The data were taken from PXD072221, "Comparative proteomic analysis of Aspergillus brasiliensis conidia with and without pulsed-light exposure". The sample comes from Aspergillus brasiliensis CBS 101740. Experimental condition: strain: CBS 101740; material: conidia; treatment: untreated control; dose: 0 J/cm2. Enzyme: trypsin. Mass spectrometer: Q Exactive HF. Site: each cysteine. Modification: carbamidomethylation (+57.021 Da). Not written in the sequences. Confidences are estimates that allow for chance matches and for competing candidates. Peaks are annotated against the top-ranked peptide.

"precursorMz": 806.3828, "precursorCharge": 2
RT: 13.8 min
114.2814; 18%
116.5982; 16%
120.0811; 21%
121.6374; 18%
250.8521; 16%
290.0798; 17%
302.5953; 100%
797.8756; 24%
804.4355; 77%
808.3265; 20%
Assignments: 804.4355 -> y6 | 290.0798 -> b2 | 808.3265 -> b6 | 797.8756 -> precursor-NH3 2+ | 120.0811 -> imm(F)
Possible peptides: {"ECFQKDPQRFEK": "60%"}